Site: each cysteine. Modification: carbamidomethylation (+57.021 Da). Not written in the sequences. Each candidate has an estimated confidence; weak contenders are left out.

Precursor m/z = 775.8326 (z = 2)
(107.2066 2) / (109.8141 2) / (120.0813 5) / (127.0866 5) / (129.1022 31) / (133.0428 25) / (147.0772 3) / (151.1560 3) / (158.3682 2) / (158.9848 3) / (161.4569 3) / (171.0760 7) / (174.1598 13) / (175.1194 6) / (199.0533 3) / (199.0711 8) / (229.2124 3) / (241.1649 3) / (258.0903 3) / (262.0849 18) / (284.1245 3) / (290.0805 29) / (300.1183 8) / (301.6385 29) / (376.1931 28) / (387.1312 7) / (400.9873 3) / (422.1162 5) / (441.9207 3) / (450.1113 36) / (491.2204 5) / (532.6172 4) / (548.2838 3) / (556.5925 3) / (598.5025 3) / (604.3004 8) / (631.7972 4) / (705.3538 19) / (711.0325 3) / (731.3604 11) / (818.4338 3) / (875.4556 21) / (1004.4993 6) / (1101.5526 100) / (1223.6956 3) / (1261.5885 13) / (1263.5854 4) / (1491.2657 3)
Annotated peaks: 175.12 = y1, 376.19 = y4, 491.22 = y5, 604.30 = y6, 705.35 = y7, 818.43 = y8, 875.46 = y9, 1004.50 = y10, 1101.55 = y11, 1261.59 = y12, 290.08 = b2, 450.11 = b3, 133.04 = a1, 262.08 = a2, 422.12 = a3, 258.09 = CP internal, 284.12 = PEG internal, 387.13 = ECP internal
Call: CECPEGLTLDGSGR
How sure: 99%
Competing matches: -
Mods: only the fixed ones | Chemical formula: C60H99N19O25S2 | Share of listed intensity explained: 65% | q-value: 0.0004

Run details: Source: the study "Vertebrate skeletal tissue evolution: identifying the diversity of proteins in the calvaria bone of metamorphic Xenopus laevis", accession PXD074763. The sample was obtained from Xenopus laevis. The study characterises the protein composition of calvaria (frontoparietal) bone from metamorphic Xenopus laevis tadpoles, to compare variation between sister proteins produced by gene duplication. Bone matrix proteins were extracted sequentially with guanidine (E1) and then EDTA (E2) and analysed by shotgun proteomics. The sample: material: calvaria bone (frontoparietal); time: stage NF60 (metamorphic tadpole). Digestion was done with trypsin. These spectra were measured on Q Exactive HF-X. Fragments with a clear isotope pattern were recalculated as singly charged ions.